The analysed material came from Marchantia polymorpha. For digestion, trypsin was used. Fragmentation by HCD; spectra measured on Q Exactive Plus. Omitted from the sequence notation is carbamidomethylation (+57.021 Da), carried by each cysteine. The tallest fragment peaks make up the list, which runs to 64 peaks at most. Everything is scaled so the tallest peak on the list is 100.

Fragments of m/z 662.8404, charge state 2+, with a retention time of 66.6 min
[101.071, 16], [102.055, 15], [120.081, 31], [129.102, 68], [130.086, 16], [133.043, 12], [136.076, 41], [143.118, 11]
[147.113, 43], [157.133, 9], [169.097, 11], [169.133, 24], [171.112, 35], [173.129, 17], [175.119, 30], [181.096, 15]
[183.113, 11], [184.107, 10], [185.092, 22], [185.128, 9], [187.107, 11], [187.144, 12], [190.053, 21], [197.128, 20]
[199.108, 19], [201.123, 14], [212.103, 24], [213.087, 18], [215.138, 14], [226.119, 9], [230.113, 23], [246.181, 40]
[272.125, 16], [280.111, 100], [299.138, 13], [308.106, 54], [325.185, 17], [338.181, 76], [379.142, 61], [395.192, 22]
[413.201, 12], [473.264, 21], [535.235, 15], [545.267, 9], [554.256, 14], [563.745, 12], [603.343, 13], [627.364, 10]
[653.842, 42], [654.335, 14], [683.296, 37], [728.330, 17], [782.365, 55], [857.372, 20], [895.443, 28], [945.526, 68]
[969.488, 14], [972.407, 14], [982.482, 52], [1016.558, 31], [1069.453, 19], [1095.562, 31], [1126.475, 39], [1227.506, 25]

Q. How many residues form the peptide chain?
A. A total of 11 residues.

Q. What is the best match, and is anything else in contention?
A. QTLSLVETDYR
Confidence in the match: secure, 99%

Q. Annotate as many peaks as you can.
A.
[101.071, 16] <a1>, [102.055, 15] <Imm-E>, [120.081, 31] <?>, [129.102, 68] <?>, [130.086, 16] <?>, [133.043, 12] <?>, [136.076, 41] <Imm-Y>, [143.118, 11] <?>
[147.113, 43] <?>, [157.133, 9] <?>, [169.097, 11] <?>, [169.133, 24] <?>, [171.112, 35] <?>, [173.129, 17] <?>, [175.119, 30] <y1>, [181.096, 15] <?>
[183.113, 11] <?>, [184.107, 10] <?>, [185.092, 22] <?>, [185.128, 9] <?>, [187.107, 11] <?>, [187.144, 12] <?>, [190.053, 21] <?>, [197.128, 20] <?>
[199.108, 19] <?>, [201.123, 14] <?>, [212.103, 24] <b2-H2O>, [213.087, 18] <b2-NH3>, [215.138, 14] <?>, [226.119, 9] <?>, [230.113, 23] <b2>, [246.181, 40] <?>
[272.125, 16] <?>, [280.111, 100] <?>, [299.138, 13] <?>, [308.106, 54] <?>, [325.185, 17] <b3-H2O>, [338.181, 76] <y2>, [379.142, 61] <?>, [395.192, 22] <?>
[413.201, 12] <b4-NH3>, [473.264, 21] <?>, [535.235, 15] <?>, [545.267, 9] <?>, [554.256, 14] <y4>, [563.745, 12] <?>, [603.343, 13] <?>, [627.364, 10] <?>
[653.842, 42] <precursor-H2O 2+>, [654.335, 14] <?>, [683.296, 37] <y5>, [728.330, 17] <?>, [782.365, 55] <y6>, [857.372, 20] <?>, [895.443, 28] <y7>, [945.526, 68] <?>
[969.488, 14] <b9-H2O>, [972.407, 14] <?>, [982.482, 52] <y8>, [1016.558, 31] <?>, [1069.453, 19] <?>, [1095.562, 31] <y9>, [1126.475, 39] <?>, [1227.506, 25] <?>

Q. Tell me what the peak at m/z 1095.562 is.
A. The identity of the m/z 1095.562 peak is y9: the last 9 residues (LSLVETDYR), charge 1+.

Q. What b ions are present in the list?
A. b2.

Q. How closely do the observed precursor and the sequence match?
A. Against the calculated m/z of 662.8408, the error is -0.6 ppm.